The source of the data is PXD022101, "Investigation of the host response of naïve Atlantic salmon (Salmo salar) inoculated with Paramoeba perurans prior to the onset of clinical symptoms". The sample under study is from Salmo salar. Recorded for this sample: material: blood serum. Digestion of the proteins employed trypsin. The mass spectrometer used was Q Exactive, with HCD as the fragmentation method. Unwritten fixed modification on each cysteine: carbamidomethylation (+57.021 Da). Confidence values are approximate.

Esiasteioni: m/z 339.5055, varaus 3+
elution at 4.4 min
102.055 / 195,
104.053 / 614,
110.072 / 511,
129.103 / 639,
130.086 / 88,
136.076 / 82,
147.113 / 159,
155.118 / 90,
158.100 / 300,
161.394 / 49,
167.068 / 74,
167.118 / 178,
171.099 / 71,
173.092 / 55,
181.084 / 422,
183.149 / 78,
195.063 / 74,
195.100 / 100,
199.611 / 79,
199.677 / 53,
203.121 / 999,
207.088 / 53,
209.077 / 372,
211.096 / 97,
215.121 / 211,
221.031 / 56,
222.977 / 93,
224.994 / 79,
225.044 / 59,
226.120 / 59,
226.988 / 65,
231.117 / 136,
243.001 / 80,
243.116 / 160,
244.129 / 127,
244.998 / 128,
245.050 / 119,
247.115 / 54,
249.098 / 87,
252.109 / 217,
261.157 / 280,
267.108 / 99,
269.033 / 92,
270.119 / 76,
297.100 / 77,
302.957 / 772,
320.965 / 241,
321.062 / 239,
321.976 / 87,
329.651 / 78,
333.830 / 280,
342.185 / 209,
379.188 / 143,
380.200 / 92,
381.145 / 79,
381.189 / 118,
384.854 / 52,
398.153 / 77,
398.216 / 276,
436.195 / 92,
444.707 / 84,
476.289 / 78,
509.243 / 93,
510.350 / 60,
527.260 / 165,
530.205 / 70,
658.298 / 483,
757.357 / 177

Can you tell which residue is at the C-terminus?
Residue: lysine (K).

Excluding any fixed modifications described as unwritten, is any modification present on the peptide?
No, none.

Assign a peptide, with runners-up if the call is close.
KMVMEHNK
Confidence in the match: high, 99%
Close rivals: -

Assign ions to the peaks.
m/z 102.055: imm(E)
m/z 104.053: imm(M)
m/z 110.072: imm(H)
m/z 129.103: y(1)-18
m/z 130.086: y(1)-17
m/z 147.113: y(1)
m/z 199.611: y(3)^2
m/z 243.116: b(2)-17
m/z 244.129: y(2)-17
m/z 261.157: y(2)
m/z 329.651: y(5)^2
m/z 333.830: parent-17^3
m/z 342.185: b(3)-17
m/z 379.188: y(6)^2
m/z 381.189: y(3)-17
m/z 398.216: y(3)
m/z 436.195: y(7)-17^2
m/z 444.707: y(7)^2
m/z 509.243: y(4)-18
m/z 527.260: y(4)
m/z 658.298: y(5)

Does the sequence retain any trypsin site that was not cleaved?
The enzyme failed to cut after K1, giving a count of 1.

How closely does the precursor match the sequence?
Expected m/z 339.5054; deviation +0.4 ppm.

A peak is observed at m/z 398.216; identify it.
m/z 398.216 is y(3): the last 3 residues (HNK), charge 1+.